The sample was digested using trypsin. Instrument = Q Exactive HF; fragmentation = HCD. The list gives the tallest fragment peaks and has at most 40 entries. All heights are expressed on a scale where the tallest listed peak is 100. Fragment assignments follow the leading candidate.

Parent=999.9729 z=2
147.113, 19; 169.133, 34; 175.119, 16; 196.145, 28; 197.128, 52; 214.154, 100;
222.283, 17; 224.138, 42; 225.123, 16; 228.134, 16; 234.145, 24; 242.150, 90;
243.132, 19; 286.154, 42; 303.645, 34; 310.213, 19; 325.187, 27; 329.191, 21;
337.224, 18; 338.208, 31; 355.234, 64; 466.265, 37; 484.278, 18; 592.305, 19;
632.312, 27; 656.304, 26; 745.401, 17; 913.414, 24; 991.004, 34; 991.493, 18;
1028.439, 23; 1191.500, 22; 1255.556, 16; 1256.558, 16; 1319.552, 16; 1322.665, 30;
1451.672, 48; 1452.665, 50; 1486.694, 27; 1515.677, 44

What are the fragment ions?
y1 (147.113) | int PV-CO (169.133) | int PV (197.128) | a2 (214.154) | b2-H2O (224.138) | b2-NH3 (225.123) | int VQ (228.134) | y2 (234.145) | b2 (242.150) | int IE (243.132) | int PVQ (325.187) | b3-H2O (337.224) | b3-NH3 (338.208) | b3 (355.234) | b4-H2O (466.265) | b4 (484.278) | y6-CH4SO (592.305) | y6 (656.304) | y8 (913.414) | y9 (1028.439) | y10 (1191.500) | y11-CH4SO (1255.556) | y11-CH4SO isotope (1256.558) | y11 (1319.552) | y13-CH4SO (1451.672) | y13-CH4SO isotope (1452.665) | y13 (1515.677)

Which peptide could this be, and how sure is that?
QLIEPVQYDEQGM[+15.9949]AFSK
Match confidence: high, 99%
Close rivals: none close

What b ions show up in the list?
b2, b3 and b4.

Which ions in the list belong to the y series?
y1, y2, y6, y8, y9, y10, y11 and y13.

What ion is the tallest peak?
m/z 214.154, ion a2, the first 2 residues (QL), charge 1+, minus CO.